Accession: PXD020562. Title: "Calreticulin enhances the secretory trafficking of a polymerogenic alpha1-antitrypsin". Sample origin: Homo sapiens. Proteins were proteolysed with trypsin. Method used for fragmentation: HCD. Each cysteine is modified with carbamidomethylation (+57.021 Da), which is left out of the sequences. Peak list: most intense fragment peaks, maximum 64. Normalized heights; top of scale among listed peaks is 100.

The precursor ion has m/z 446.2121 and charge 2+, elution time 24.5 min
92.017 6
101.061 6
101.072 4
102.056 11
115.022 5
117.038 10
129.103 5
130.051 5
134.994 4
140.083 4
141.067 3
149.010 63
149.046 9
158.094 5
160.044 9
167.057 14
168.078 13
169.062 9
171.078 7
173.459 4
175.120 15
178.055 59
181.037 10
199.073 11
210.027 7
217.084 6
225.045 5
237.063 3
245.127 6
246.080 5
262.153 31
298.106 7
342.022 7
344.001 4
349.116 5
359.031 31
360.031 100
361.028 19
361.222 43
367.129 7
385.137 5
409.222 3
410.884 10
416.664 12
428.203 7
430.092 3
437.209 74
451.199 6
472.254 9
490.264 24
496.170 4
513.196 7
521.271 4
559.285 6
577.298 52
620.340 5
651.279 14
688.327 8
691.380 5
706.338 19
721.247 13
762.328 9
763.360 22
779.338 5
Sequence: QGESEVSR, 99%
Mods: none | Theoretical neutral mass: 890.4094 Da | Bonds covered: 7 of 7 | Protein match: Cytoskeleton-associated protein 4 (CKAP4, Q07065) | Protein positions: 192-199 | Measured neutral mass: 890.410 Da | Order not fixed by the main ion series: none
Matched peaks: a1 (101.072), imm E (102.056), a2 (158.094), b2-H2O (168.078), b2-NH3 (169.062), y1 (175.120), y2-NH3 (245.127), y2 (262.153), b3-NH3 (298.106), y3 (361.222), b4-NH3 (385.137), precursor-H2O^2 (437.209), y4-H2O (472.254), y4 (490.264), b5-H2O (513.196), y5-H2O (559.285), y5 (577.298), y6-H2O (688.327), y6 (706.338), y7 (763.360)